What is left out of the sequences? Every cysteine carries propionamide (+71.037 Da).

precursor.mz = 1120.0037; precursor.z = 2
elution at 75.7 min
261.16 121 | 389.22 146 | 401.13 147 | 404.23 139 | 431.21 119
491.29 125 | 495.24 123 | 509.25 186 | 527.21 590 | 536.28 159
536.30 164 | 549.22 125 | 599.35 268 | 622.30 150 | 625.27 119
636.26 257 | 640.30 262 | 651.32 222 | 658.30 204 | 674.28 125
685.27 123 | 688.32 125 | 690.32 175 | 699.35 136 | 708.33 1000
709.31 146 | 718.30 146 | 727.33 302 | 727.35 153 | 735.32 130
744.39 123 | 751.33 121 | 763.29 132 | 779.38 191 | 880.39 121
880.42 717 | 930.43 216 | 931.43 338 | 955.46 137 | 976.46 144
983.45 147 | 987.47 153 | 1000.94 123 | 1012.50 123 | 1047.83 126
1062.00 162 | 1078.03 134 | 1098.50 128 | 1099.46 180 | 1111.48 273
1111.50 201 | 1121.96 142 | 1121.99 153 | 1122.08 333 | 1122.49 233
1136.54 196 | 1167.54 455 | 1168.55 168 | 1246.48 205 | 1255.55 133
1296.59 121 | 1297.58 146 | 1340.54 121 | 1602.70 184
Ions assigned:
y2	261.16
y3	389.22
b4	527.21
y4	536.28
b5	640.30
y5	651.32
y6-H2O	690.32
y6	708.33
b6-H2O	709.31
b6	727.33
y7	779.38
y8	880.42
y16++	930.43
y9-NH3	976.46
precursor-NH3++	1111.48
y10	1167.54
b10	1246.48
y11	1296.59
y11 iso1	1297.58
Match: DTYFLSSEECITAGDFQNK
Match confidence: near certain, 99%
PTMs: only the fixed ones
Mass error: +6.3 ppm
Share of listed intensity explained: 44%
Cleavages seen: 14 of 18
Source protein: Nuclear protein localization protein 4 homolog (NPLOC4, Q8TAT6)
Protein positions: 332-350
Measured neutral mass: 2237.993 Da
Residues whose order the peaks leave open: D1-Y3, S7-E8, N18-K19

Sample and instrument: Species sampled: Homo sapiens. Recorded for this sample: material: cerebral cortex; clinical group: chronic traumatic encephalopathy; extract: sarkosyl-insoluble fraction. Proteins were subjected to digestion with trypsin. Data were collected on timsTOF Pro.